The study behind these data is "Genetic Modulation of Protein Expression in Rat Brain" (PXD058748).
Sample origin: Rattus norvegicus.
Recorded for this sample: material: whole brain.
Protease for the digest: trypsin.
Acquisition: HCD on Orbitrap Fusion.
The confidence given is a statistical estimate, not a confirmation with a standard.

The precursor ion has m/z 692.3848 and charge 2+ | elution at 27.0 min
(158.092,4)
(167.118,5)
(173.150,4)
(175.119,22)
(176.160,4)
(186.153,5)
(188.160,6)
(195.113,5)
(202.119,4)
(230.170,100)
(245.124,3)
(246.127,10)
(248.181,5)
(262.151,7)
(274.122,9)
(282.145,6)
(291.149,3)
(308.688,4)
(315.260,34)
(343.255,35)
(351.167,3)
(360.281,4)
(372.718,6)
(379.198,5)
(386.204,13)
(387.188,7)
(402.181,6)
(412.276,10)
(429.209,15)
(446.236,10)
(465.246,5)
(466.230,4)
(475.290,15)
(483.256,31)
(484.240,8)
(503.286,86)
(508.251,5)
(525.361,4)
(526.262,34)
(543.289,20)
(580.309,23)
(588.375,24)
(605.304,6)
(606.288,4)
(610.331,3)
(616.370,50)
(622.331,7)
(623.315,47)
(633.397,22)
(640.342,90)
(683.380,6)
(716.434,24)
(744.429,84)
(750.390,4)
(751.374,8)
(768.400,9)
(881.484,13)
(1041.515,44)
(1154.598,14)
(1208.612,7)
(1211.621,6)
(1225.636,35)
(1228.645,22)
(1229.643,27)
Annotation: {"175.12": "y1", "262.15": "y2", "446.24": "y4", "543.29": "y5", "640.34": "y6", "768.40": "y7", "881.48": "y8", "1041.52": "y9", "343.26": "b1", "503.29": "b2", "616.37": "b3", "744.43": "b4", "158.09": "y1-NH3", "245.12": "y2-NH3", "429.21": "y4-NH3", "526.26": "y5-NH3", "622.33": "y6-H2O", "623.32": "y6-NH3", "750.39": "y7-H2O", "751.37": "y7-NH3", "315.26": "a1", "475.29": "a2", "588.38": "a3", "716.43": "a4", "683.38": "prec-H2O^2", "167.12": "int PP-CO", "195.11": "int PP", "246.13": "int C(+57.02)L-CO", "274.12": "int C(+57.02)L", "282.15": "int PPS", "379.20": "int PPPS", "402.18": "int C(+57.02)LQ", "466.23": "int PPPSS", "230.17": "intact tag"}
Best hit: (+229.16)-IC(+57.02)LQPPPSSR, probability 0.99
Mods: a TMT 6/10/11-plex tag on the N-terminus and carbamidomethylation on C2; Chemical formula: C57[13C]4H103N16[15N]O17S; Error: +0.5 ppm; Explained intensity: 74%; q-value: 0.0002; Neutral mass: 1382.755 Da; Order not shown by the fragments: P7-S8